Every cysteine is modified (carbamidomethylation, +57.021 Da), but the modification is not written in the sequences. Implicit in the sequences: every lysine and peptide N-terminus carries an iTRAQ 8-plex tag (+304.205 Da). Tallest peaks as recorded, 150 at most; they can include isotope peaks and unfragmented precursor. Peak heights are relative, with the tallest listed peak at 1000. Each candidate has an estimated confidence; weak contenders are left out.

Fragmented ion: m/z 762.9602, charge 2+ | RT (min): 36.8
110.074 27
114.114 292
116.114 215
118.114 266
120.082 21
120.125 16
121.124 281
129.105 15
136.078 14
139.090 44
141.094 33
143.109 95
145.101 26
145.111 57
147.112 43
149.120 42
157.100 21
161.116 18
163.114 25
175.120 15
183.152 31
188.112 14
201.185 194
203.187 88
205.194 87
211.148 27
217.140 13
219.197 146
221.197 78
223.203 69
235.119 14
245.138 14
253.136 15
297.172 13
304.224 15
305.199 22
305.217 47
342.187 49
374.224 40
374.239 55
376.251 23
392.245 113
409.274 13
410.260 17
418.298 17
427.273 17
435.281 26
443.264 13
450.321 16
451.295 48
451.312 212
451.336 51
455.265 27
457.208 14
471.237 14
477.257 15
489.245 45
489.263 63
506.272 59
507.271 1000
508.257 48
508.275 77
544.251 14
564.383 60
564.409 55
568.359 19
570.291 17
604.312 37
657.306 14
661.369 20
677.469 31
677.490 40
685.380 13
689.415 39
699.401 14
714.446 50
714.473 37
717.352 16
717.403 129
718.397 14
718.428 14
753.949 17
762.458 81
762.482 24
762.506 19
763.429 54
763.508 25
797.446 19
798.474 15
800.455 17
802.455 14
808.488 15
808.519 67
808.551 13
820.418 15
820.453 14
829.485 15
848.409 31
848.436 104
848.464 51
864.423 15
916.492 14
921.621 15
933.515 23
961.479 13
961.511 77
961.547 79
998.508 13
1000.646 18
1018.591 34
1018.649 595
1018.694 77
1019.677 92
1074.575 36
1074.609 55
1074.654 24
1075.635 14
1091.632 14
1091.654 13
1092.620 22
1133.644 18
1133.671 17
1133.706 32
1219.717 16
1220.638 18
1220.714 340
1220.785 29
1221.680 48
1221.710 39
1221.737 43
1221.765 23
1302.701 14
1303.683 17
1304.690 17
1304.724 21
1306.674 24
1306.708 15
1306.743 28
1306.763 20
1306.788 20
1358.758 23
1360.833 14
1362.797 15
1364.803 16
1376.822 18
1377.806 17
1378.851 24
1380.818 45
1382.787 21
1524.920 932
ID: SDPIMLLK, probability 99%
Modifications: only the fixed ones
Elemental formula: C55[13C]14H121N15[15N]2O18S
Theoretical neutral mass: 1523.9207 Da
Precursor error: -9.7 ppm
Intensity explained: 50%
Cleavages seen: 7 of 7
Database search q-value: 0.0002
Explained peaks:
451.312  y(1)+
564.409  y(2)+
677.490  y(3)+
808.519  y(4)+
921.621  y(5)+
1018.649  y(6)+
1133.706  y(7)+
392.245  b(1)+
507.271  b(2)+
604.312  b(3)+
717.403  b(4)+
848.436  b(5)+
961.547  b(6)+
1074.609  b(7)+
489.263  b(2)-H2O+
699.401  b(4)-H2O+
689.415  a(4)+
820.453  a(5)+
753.949  precursor-H2O++
1524.920  precursor+
455.265  int PIML
457.208  int DPIM
114.114  reporter ion
116.114  reporter ion
118.114  reporter ion
508.275  b(2)+ isotope

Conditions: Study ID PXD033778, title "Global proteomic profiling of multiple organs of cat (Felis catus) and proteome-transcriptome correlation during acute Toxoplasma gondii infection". Species sampled: Felis catus. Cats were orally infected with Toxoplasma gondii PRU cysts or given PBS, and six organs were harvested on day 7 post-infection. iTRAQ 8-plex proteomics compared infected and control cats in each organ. Sample details: time: 7 days post-infection. Digestion enzyme: trypsin. The mass spectrometer used for acquisition was TripleTOF 5600.